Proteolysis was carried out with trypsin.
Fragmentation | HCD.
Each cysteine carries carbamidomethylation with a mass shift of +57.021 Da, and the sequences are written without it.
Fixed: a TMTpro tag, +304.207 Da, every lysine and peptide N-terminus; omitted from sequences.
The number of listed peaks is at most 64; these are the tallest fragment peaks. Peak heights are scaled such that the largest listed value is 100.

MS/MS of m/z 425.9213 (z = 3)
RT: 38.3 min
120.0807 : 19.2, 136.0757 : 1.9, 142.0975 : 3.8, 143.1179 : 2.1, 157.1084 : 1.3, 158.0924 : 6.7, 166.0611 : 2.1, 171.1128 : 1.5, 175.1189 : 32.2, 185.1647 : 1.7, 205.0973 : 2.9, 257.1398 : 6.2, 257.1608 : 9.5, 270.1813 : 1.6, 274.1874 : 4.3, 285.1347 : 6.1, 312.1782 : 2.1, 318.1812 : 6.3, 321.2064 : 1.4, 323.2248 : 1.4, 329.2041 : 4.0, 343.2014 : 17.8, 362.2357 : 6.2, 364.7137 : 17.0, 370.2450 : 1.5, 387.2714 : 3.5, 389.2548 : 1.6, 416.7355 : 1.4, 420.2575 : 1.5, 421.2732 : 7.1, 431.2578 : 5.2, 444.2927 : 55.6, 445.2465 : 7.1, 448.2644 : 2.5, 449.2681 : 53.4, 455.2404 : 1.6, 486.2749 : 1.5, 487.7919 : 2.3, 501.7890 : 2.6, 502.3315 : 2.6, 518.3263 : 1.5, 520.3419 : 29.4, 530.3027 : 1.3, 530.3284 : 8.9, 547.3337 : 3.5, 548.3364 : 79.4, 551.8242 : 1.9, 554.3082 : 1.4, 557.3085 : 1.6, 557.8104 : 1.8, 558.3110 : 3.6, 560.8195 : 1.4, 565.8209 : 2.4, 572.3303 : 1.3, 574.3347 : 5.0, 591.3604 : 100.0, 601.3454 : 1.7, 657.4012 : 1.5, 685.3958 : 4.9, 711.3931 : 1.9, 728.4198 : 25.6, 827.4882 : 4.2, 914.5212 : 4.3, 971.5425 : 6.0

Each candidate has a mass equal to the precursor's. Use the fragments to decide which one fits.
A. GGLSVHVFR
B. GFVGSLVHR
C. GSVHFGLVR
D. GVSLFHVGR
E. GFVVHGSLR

The answer is GSVHFGLVR, option C. The counts of b and y ions that match are 4 for A, 4 for B, 17 for C, 6 for D and 3 for E.

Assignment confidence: 99%
Matched peaks:
175.1189  y1 +R
274.1874  y2 +V
387.2714  y3 +L
444.2927  y4 +G
591.3604  y5 +F
728.4198  y6 +H
364.7137  y6²⁺
827.4882  y7 +V
914.5212  y8 +S
362.2357  b1 +G
449.2681  b2 +S
548.3364  b3 +V
685.3958  b4 +H
343.2014  b4²⁺
416.7355  b5²⁺ +F
445.2465  b6²⁺ +G
501.7890  b7²⁺ +L
157.1084  y1-H2O
158.0924  y1-NH3
257.1608  y2-NH3
370.2450  y3-NH3
574.3347  y5-NH3
711.3931  y6-NH3
431.2578  b2-H2O
530.3284  b3-H2O
421.2732  a2
520.3419  a3
657.4012  a4
143.1179  internal GL-CO
171.1128  internal GL
205.0973  internal FG
257.1398  internal HF-CO
270.1813  internal GLV
285.1347  internal HF
318.1812  internal FGL
455.2404  internal HFGL
120.0807  imm F